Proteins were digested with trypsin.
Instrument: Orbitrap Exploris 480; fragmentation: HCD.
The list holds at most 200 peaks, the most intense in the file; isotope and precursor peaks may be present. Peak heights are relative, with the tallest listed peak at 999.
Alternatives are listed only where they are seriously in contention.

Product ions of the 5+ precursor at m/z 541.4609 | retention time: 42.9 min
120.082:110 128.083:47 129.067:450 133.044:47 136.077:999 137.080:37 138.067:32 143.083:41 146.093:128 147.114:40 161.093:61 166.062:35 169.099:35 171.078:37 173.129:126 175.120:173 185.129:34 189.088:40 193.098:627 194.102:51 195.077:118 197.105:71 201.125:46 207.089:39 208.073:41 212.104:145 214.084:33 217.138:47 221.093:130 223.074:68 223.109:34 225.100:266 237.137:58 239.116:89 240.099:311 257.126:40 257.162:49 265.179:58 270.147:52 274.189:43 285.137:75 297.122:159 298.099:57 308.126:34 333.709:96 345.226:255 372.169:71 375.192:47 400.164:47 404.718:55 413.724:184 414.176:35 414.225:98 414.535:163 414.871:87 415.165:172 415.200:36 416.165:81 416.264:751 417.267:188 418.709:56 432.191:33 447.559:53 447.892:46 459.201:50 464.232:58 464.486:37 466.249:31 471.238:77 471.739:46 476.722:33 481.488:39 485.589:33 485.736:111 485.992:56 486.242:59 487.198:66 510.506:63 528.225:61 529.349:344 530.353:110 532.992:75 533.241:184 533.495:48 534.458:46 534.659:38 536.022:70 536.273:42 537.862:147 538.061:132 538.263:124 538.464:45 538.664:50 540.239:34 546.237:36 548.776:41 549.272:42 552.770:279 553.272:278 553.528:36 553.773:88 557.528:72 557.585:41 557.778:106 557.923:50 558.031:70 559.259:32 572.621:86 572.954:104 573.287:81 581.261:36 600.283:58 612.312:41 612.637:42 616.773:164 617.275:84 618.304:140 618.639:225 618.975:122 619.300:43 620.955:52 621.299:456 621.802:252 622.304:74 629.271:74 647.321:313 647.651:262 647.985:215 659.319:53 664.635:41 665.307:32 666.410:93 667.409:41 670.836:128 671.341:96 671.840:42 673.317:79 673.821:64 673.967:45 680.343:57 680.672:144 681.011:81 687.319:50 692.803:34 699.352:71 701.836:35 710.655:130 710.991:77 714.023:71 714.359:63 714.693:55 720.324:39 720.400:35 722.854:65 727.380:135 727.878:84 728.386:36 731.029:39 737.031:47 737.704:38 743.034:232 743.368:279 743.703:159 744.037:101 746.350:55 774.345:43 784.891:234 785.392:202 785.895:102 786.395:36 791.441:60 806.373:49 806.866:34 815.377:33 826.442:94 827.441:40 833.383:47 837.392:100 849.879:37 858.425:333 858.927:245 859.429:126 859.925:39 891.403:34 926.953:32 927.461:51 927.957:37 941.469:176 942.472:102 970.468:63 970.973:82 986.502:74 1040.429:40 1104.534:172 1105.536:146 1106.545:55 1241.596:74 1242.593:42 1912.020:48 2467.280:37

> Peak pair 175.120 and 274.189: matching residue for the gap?
Measured gap 99.069 versus residue mass 99.068: a match to valine (V).

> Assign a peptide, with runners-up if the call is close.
{"QQGYSTVSHFN[Deamidated]IVHYDC[Carbamidomethyl]HLAAVR": "near certain, 99%"}

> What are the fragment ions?
| m/z | ion |
|---|---|
| 136.077 | Y immonium |
| 416.264 | y4 |
| 193.098 | GY-CO internal |
| 621.299 | y10²⁺ |
| 529.349 | y5 |
| 858.425 | y14²⁺ |
| 647.321 | y16³⁺ |
| 240.099 | b2-NH3 |
| 552.770 | y9²⁺ |
| 743.368 | y19³⁺ isotope |
| 553.272 | y9²⁺ isotope |
| 225.100 | SH internal |
| 647.651 | y16³⁺ isotope |
| 345.226 | y3 |
| 621.802 | y10²⁺ isotope |
| 858.927 | y14²⁺ isotope |
| 784.891 | y13²⁺ |
| 743.034 | y19³⁺ |
| 618.639 | y15³⁺ isotope |
| 647.985 | y16³⁺ 2nd isotope |
| 785.392 | y13²⁺ isotope |
| 417.267 | y4 isotope |
| 413.724 | y7²⁺ |
| 941.469 | y8 |
| 175.120 | y1 |
| 1104.534 | y9 |
| 616.773 | b11-H2O²⁺ |
| 414.535 | y10³⁺ |
| 297.122 | b3-NH3 |
| 743.703 | y19³⁺ 2nd isotope |
| 537.862 | precursor-H2O⁵⁺ |
| 1105.536 | y9 isotope |
| 618.304 | y15³⁺ |
| 727.380 | y12²⁺ |
| 538.061 | precursor-NH3⁵⁺ |
| 221.093 | GY internal |
| 670.836 | y11²⁺ |
| 173.129 | TV-CO internal |
| 859.429 | y14²⁺ 2nd isotope |
| 538.263 | precursor-NH3⁵⁺ isotope |
| 618.975 | y15³⁺ 2nd isotope |
| 530.353 | y5 isotope |
| 120.082 | F immonium |
| 572.954 | y14³⁺ isotope |
| 785.895 | y13²⁺ 2nd isotope |
| 942.472 | y8 isotope |
| 744.037 | y19³⁺ 3rd isotope |
| 414.225 | y7²⁺ isotope |
| 333.709 | y6²⁺ |
| 671.341 | y11²⁺ isotope |
| 826.442 | y7 |
| 666.410 | y6 |
| 239.116 | b2-H2O |
| 553.773 | y9²⁺ 2nd isotope |
| 414.871 | y10³⁺ isotope |
| 572.621 | y14³⁺ |
| 727.878 | y12²⁺ isotope |
| 617.275 | b11-H2O²⁺ isotope |
| 970.973 | y16²⁺ isotope |
| 573.287 | y14³⁺ 2nd isotope |
| 673.317 | b12-H2O²⁺ |
| 471.238 | y8²⁺ |
| 285.137 | HF internal |
| 1241.596 | y10 |
| 622.304 | y10²⁺ 2nd isotope |
| 372.169 | SHF internal |
| 714.023 | y18³⁺ |
| 197.105 | SH-CO internal |
| 487.198 | SHFN[Deamidated] internal |
| 722.854 | b13-H2O²⁺ |
| 673.821 | b12-H2O²⁺ isotope |
| 970.468 | y16²⁺ |
| 714.359 | y18³⁺ isotope |
| 161.093 | ST-CO internal |
| 237.137 | VH internal |
| 265.179 | y5²⁺ |
| 680.343 | y17³⁺ |
| 298.099 | C[Carbamidomethyl]H internal |
| 1106.545 | y9 2nd isotope |
| 746.350 | b7-H2O |
| 714.693 | y18³⁺ 2nd isotope |
| 447.559 | y11³⁺ |
| 927.461 | y15²⁺ isotope |
| 194.102 | GY-CO internal isotope |
| 538.664 | precursor-NH3⁵⁺ 3rd isotope |
| 459.201 | b4-H2O |
| 257.162 | y2-NH3 |
| 133.044 | C(cam) immonium |
| 375.192 | STVS internal |
| 833.383 | b8-H2O |
| 400.164 | HFN[Deamidated] internal |
| 201.125 | TV internal |
| 447.892 | y11³⁺ isotope |
| 471.739 | y8²⁺ isotope |
| 538.464 | precursor-NH3⁵⁺ 2nd isotope |
| 274.189 | y2 |
| 1242.593 | y10 isotope |
| 671.840 | y11²⁺ 2nd isotope |
| 143.083 | AA internal |
| 667.409 | y6 isotope |
| 827.441 | y7 isotope |
| 257.126 | b2 |
| 189.088 | ST internal |
| 859.925 | y14²⁺ 3rd isotope |
| 207.089 | SH-H2O internal |
| 137.080 | Y immonium isotope |
| 171.078 | ST-H2O internal |
| 927.957 | y15²⁺ 2nd isotope |
| 786.395 | y13²⁺ 3rd isotope |
| 728.386 | y12²⁺ 2nd isotope |
| 546.237 | b5-H2O |
| 308.126 | GYS internal |
| 185.129 | LA internal |
| 559.259 | b10-H2O²⁺ |
| 926.953 | y15²⁺ |

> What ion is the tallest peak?
mz=136.077; ion=Y immonium; description=the immonium ion of tyrosine